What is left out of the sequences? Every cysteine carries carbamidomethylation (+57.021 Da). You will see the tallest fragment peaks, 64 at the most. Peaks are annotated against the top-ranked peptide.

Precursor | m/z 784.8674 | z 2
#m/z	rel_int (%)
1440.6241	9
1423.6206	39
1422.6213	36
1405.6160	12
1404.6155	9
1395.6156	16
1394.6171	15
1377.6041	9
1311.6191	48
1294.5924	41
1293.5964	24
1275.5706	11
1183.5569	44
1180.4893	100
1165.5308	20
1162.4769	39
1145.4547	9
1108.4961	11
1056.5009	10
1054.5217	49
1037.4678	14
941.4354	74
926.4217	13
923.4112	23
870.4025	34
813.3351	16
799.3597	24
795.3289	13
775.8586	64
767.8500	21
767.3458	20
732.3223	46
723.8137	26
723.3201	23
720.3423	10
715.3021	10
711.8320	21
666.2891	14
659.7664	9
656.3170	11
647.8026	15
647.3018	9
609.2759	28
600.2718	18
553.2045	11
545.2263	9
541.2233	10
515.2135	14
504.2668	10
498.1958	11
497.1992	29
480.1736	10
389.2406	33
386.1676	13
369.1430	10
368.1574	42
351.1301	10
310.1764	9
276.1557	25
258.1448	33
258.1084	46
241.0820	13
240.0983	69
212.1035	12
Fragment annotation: -
Best match: no peptide assigned
Measured neutral mass: 1567.720 Da

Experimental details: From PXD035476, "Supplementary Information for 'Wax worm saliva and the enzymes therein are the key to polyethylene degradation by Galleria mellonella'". Sample species: Galleria mellonella. Sample conditions: material: saliva; time: larva; medium: beeswax. Enzymatic digestion was performed using trypsin. The experiment used Q Exactive HF as its mass spectrometer.